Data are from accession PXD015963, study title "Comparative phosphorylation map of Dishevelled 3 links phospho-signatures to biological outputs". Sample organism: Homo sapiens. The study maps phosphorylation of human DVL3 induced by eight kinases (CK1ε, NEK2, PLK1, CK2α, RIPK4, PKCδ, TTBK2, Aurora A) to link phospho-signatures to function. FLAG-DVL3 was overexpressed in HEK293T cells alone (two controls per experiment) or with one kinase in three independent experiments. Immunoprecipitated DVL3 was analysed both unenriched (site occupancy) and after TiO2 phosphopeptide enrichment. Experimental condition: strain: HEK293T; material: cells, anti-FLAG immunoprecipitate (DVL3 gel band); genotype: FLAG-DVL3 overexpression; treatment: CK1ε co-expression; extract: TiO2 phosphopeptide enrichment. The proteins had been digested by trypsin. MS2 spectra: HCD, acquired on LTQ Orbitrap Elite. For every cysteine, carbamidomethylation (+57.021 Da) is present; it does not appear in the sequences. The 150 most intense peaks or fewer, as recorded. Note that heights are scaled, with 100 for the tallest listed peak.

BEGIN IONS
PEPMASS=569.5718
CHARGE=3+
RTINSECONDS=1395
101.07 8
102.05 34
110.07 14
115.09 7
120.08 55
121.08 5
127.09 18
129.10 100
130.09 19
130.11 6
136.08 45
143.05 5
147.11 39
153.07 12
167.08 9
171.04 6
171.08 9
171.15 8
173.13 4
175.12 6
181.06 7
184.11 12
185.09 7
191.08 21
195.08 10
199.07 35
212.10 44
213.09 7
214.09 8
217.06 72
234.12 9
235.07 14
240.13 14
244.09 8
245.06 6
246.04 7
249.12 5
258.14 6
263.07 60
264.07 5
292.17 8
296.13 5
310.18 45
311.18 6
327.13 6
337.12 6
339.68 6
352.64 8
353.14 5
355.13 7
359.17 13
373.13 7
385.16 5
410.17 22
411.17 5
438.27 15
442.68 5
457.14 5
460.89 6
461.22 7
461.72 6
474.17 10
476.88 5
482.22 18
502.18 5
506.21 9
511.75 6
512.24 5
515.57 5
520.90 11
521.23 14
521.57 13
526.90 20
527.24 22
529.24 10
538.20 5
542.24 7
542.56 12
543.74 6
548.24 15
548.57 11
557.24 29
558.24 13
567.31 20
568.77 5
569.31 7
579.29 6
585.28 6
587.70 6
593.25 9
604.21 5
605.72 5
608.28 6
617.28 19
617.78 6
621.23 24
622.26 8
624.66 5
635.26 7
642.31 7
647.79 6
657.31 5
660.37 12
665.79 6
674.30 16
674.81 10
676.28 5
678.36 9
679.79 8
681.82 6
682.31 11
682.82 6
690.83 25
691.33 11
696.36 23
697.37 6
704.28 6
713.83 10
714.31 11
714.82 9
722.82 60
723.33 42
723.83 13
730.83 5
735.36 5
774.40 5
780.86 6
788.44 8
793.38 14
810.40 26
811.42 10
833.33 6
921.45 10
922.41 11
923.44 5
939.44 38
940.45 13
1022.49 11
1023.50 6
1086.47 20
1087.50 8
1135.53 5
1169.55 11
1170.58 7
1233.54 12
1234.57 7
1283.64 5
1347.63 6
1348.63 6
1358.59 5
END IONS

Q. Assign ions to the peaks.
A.
m/z 147.11: y1 +K
m/z 310.18: y2 +Y
m/z 438.27: y3 +K
m/z 567.31: y4 +E
m/z 696.36: y5 +E
m/z 810.40: y6 +N
m/z 939.44: y7 +E
m/z 1086.47: y8 +M(ox)
m/z 543.74: y8++
m/z 1233.54: y9 +F
m/z 617.28: y9++
m/z 674.30: y10++ +N
m/z 722.82: y11++ +P
m/z 482.22: y11+++
m/z 263.07: b2 +M(ox)D
m/z 474.17: b4 +PN
m/z 621.23: b5 +F
m/z 129.10: y1-H2O
m/z 130.09: y1-NH3
m/z 292.17: y2-H2O
m/z 339.68: y5-H2O++
m/z 793.38: y6-NH3
m/z 922.41: y7-NH3
m/z 461.22: y7-H2O++
m/z 511.75: y8-CH4SO++
m/z 1169.55: y9-CH4SO
m/z 585.28: y9-CH4SO++
m/z 608.28: y9-H2O++
m/z 665.79: y10-NH3++
m/z 690.83: y11-CH4SO++
m/z 714.31: y11-NH3++
m/z 199.07: b2-CH4SO
m/z 245.06: b2-H2O
m/z 296.13: b3-CH4SO
m/z 410.17: b4-CH4SO
m/z 457.14: b4-NH3
m/z 557.24: b5-CH4SO
m/z 604.21: b5-NH3
m/z 235.07: a2
m/z 548.24: precursor-CH4SO+++
m/z 184.11: PN-CO internal
m/z 185.09: DP-CO internal
m/z 212.10: PN internal
m/z 213.09: DP internal
m/z 240.13: EK-H2O internal
m/z 244.09: EN internal
m/z 258.14: EK internal
m/z 327.13: DPN internal
m/z 355.13: ENE-H2O internal
m/z 359.17: PNF internal
m/z 373.13: ENE internal
m/z 506.21: PNFM(ox) internal
m/z 538.20: NFM(ox)E internal
m/z 102.05: immonium E
m/z 120.08: immonium F
m/z 136.08: immonium Y
m/z 121.08: immonium F M+1
m/z 130.11: y1-H2O M+1
m/z 264.07: b2 M+1
m/z 311.18: y2 M+1
m/z 411.17: b4-CH4SO M+1
m/z 461.72: y7-H2O++ M+1
m/z 548.57: precursor-CH4SO+++ M+1
m/z 558.24: b5-CH4SO M+1
m/z 617.78: y9++ M+1
m/z 691.33: y11-CH4SO++ M+1
m/z 723.33: y11++ M+1
m/z 723.83: y11++ M+2
m/z 940.45: y7 M+1

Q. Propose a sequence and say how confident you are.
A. {"M(ox)DPNFM(ox)ENEEKYK": "very high, 99%"}